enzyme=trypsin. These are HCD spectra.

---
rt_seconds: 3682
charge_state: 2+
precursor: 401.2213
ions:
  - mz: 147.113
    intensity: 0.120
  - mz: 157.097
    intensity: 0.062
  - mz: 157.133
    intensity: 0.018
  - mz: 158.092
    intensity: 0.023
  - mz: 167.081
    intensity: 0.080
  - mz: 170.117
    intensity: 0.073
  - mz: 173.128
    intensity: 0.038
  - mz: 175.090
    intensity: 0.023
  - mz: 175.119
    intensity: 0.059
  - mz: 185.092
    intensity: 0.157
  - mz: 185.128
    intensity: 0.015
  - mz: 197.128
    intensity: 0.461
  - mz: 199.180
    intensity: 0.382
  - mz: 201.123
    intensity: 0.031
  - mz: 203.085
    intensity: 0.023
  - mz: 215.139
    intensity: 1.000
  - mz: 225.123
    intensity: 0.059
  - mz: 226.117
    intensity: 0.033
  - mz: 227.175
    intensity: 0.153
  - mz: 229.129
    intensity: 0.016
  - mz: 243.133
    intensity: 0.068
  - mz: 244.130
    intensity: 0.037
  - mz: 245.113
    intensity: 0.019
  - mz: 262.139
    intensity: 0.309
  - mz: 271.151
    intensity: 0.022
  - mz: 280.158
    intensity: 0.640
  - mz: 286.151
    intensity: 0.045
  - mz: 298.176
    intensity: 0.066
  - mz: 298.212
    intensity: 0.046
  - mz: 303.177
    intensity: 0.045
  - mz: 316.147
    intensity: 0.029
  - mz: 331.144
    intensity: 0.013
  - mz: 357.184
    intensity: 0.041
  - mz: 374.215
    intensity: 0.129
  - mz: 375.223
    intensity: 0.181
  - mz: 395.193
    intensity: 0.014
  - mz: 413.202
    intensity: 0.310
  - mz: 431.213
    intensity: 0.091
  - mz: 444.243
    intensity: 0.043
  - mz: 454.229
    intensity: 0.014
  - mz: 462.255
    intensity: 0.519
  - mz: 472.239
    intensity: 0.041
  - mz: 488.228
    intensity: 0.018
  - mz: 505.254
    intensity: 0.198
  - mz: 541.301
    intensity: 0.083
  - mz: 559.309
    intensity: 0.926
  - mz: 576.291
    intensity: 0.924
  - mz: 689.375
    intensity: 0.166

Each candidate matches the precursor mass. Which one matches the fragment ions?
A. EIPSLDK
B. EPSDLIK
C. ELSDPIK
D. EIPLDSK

A, i.e. EIPSLDK. b and y ions matched in the spectrum: 7 for A, 1 for B, 4 for C and 5 for D.

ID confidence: 99%
Peaks accounted for: 147.11 y1, 157.10 PS-CO internal, 167.08 PS-H2O internal, 173.13 SL-CO internal, 185.09 PS internal, 201.12 SL internal, 215.14 a2, 225.12 b2-H2O, 243.13 b2, 244.13 y2-H2O, 245.11 y2-NH3, 262.14 y2, 271.15 y5-H2O 2+, 280.16 y5 2+, 298.18 IPS internal, 375.22 y3, 413.20 PSLD internal, 444.24 y4-H2O, 462.26 y4, 541.30 y5-H2O, 559.31 y5
Looks chimeric with: LLAMAGAR (2+, m/z 401.73): 175.12 y1, 227.18 b2, 298.21 b3, 303.18 y3, 374.22 y4, 505.25 y5, 576.29 y6, 689.38 y7